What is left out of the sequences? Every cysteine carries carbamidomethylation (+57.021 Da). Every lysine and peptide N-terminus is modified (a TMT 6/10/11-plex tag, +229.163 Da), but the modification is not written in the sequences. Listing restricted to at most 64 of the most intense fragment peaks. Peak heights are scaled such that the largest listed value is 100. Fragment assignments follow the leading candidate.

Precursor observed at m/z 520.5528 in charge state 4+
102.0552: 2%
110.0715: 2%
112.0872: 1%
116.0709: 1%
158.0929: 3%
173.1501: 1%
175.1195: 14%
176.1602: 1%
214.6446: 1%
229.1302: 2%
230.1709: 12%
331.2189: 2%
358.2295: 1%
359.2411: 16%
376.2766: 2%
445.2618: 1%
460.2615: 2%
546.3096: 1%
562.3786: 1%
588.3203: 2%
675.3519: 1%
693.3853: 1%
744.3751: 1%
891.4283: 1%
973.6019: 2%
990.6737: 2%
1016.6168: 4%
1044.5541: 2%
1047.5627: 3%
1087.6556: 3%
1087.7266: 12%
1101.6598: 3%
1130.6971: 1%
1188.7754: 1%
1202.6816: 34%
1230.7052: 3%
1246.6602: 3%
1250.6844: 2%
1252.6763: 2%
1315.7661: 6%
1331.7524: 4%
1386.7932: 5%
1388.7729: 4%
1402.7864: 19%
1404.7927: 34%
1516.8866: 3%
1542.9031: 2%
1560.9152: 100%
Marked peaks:
y1 +K	376.2766
y3 +SV	562.3786
y5 +AK	990.6737
y6 +P	1087.7266
y7 +T	1188.7754
b1 +Q	358.2295
b2 +S	445.2618
b3 +T	546.3096
b4 +E	675.3519
b6 +SE	891.4283
b5-H2O	744.3751
E immonium	102.0552
tag ion	230.1709
Rank 1: QSTESETPAKSVK [90%]
Mods: only the fixed ones | Calculated mass: 2078.1828 Da | Cleavages seen: 9 of 12 | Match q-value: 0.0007 | Neutral mass: 2078.182 Da

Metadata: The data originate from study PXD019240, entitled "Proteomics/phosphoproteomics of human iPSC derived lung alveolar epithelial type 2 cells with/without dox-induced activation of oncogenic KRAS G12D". Species of origin: Homo sapiens. The sample: strain: iPSC line with NKX2-1 GFP and SFTPC tdTomato reporters; material: iPSC-derived alveolar epithelial type 2 cells; genotype: doxycycline-inducible KRAS G12D in AAVS1; extract: whole proteome; tmt mix: doxycycline vs vehicle. The proteins were cleaved with trypsin. Instrument of acquisition: Q Exactive HF-X. Fragment m/z values are singly charged equivalents where a charge could be assigned, and as recorded otherwise.